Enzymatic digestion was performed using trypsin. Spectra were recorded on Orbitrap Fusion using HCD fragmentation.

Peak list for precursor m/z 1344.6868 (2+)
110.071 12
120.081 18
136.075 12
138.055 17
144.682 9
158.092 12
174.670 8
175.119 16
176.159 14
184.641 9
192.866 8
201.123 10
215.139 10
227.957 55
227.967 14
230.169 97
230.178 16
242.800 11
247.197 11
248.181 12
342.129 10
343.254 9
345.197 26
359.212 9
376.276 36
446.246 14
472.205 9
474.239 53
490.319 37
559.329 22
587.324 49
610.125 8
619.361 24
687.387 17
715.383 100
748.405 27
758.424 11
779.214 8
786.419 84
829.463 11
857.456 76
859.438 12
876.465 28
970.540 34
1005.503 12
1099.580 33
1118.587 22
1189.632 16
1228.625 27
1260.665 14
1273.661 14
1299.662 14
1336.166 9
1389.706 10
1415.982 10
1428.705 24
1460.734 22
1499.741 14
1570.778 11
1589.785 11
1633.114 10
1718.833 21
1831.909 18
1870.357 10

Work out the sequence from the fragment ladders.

At charge 2+, a precursor m/z of 1344.6868 gives a neutral mass of 2687.359 Da.

y series read C-terminus first; origin at water plus a proton (19.018):
y1 376.276: +357.258 = K(+229.16)
y2 490.319: +114.043 = N
y3 619.361: +129.042 = E
y4 748.405: +129.044 = E
y5 876.465: +128.060 = Q
y6 1005.503: +129.038 = E
y7 1118.587: +113.084 = L/I
y8 1189.632: +71.045 = A
y9 1260.665: +71.033 = A
y10 1389.706: +129.041 = E
y11 1460.734: +71.028 = A
y12 1589.785: +129.051 = E
y13 1718.833: +129.048 = E
y14 1831.909: +113.076 = L/I
Whole peptide (MH+) minus the last y ion: 856.46 = an unassigned stretch

b ladder as read from the N-terminus, with a proton (1.007) as the base:
b1 345.197: +344.190 = D with the terminal +229.16
b2 474.239: +129.042 = E
b3 587.324: +113.085 = L/I
b4 715.383: +128.059 = Q
b5 786.419: +71.036 = A
b6 857.456: +71.037 = A
b7 970.540: +113.084 = L/I
b8 1099.580: +129.040 = E
b9 1228.625: +129.045 = E
b10 1299.662: +71.037 = A
b11 1428.705: +129.043 = E
b12 1499.741: +71.036 = A
b13 1570.778: +71.037 = A

(tmt)-DELQAALEEAEAALEQEENK(tmt) is the matched peptide, and its calculated mass is 2687.354 Da. Note that the steps do not separate L from I.

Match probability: 0.99
Annotation: 376.276 is y1; 490.319 is y2; 619.361 is y3; 748.405 is y4; 876.465 is y5; 1005.503 is y6; 1118.587 is y7; 1189.632 is y8; 1260.665 is y9; 1389.706 is y10; 1460.734 is y11; 1589.785 is y12; 1718.833 is y13; 1831.909 is y14; 345.197 is b1; 474.239 is b2; 587.324 is b3; 715.383 is b4; 786.419 is b5; 857.456 is b6; 970.540 is b7; 1099.580 is b8; 1228.625 is b9; 1299.662 is b10; 1428.705 is b11; 1499.741 is b12; 1570.778 is b13; 859.438 is y5-NH3; 446.246 is a2; 559.329 is a3; 687.387 is a4; 758.424 is a5; 829.463 is a6; 1336.166 is p-NH3²⁺; 230.169 is whole tag